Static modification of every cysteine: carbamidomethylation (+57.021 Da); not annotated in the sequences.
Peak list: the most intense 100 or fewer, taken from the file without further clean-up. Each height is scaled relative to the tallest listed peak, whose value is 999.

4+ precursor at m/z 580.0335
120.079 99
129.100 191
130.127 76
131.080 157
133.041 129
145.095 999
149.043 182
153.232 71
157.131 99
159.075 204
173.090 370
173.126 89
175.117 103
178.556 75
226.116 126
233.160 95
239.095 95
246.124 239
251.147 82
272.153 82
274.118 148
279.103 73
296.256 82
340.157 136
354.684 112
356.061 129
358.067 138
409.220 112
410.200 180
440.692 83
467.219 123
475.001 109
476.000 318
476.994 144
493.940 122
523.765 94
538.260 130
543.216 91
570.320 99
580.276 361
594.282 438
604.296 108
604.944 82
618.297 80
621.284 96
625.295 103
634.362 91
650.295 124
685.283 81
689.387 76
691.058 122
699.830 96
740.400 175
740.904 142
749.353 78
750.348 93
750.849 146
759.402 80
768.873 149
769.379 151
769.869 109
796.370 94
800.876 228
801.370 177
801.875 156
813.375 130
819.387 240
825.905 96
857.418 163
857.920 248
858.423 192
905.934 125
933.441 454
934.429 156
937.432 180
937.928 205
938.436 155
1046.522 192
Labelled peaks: 175.117 (y1+ +R); 538.260 (y4+ +EFS); 685.283 (y5+ +M[Oxidation]); 650.295 (y10++); 699.830 (y11++ +V); 750.348 (y12++ +T); 800.876 (y13++ +T); 857.418 (y14++ +L); 937.432 (y15++ +C); 625.295 (y15+++); 173.090 (b2+ +TA); 618.297 (y10-CH4SO++); 768.873 (y13-CH4SO++); 145.095 (a2+); 120.079 (imm(F)); 133.041 (imm(C(cam))); 750.849 (y12++ 13C); 769.379 (y13-CH4SO++ 13C); 857.920 (y14++ 13C); 858.423 (y14++ 13C2); 937.928 (y15++ 13C); 938.436 (y15++ 13C2)
Suggested sequence: TASALCLTTVKNEDKM[Oxidation]EFSR (99%)
Mods: oxidation on M16
Molecular formula: C96H161N27O35S2
Calculated mass: 2316.1090 Da
Explained intensity: 35%
Cleavages seen: 10 of 19
Observed mass: 2316.105 Da
Stretches of unproven order: T1-A2, S3-L5, K11-K15, E17-S19

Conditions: Conditions of this sample: organism: Nicotiana benthamiana. Protease used: trypsin. The instrument in this experiment was Orbitrap Exploris 480; ions were fragmented by HCD.